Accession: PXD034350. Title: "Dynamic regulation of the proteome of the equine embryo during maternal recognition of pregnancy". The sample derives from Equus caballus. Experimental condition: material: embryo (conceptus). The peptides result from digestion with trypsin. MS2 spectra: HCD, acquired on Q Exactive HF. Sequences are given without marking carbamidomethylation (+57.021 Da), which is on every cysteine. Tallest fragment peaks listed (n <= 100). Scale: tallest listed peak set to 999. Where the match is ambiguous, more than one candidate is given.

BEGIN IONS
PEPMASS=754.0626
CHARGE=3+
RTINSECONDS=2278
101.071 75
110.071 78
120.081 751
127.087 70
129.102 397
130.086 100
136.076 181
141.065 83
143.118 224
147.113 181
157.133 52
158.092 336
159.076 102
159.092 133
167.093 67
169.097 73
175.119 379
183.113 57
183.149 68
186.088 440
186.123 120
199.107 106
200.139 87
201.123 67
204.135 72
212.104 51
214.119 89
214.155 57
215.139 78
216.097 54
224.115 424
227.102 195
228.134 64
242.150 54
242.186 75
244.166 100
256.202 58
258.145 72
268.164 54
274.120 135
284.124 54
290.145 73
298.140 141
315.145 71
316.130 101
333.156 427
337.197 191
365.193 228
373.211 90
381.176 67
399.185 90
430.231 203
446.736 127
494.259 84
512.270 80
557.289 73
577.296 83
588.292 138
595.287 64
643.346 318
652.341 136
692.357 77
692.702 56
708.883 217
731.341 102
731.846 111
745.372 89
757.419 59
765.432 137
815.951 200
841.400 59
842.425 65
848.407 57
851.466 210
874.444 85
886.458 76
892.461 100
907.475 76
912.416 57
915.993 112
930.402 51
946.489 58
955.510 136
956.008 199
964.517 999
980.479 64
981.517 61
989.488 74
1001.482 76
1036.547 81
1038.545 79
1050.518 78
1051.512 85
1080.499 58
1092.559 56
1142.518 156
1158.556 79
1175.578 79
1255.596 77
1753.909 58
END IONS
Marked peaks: y1+ +R = 175.119 | y2+ +D = 290.145 | y7+ = 892.461 | y7++ = 446.736 | y10+ +PAD = 1175.578 | y10++ = 588.292 | y11++ +K = 652.341 | y12++ +I = 708.883 | y13++ +I = 765.432 | y14++ +T = 815.951 | y15++ +A = 851.466 | y16++ +E = 915.993 | y17++ +P = 964.517 | y17+++ = 643.346 | b2+ +NA = 186.088 | b3+ +F = 333.156 | b7+ = 731.341 | y7-H2O+ = 874.444 | y8-H2O+ = 989.488 | y10-NH3+ = 1158.556 | y16-NH3++ = 907.475 | y17-H2O++ = 955.510 | y17-NH3++ = 956.008 | b3-H2O+ = 315.145 | b3-NH3+ = 316.130 | a2+ = 158.092 | internal PA = 169.097 | internal PE-CO = 199.107 | internal TI = 215.139 | internal PE = 227.102 | internal IK = 242.186 | internal PAD = 284.124 | internal PEA = 298.140 | internal PEAT = 399.185 | internal PEATI = 512.270 | F immonium = 120.081
Top candidate: NAFPEATIIKPADIFGREDR 0.99
Mods: none | Calculated monoisotopic mass: 2259.1648 Da | Precursor mass error: +0.5 ppm | Cleavages seen: 12 of 19 | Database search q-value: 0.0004 | Neutral mass: 2259.166 Da | Order not fixed by the main ion series: N1-A2, P11-D13, I14-E18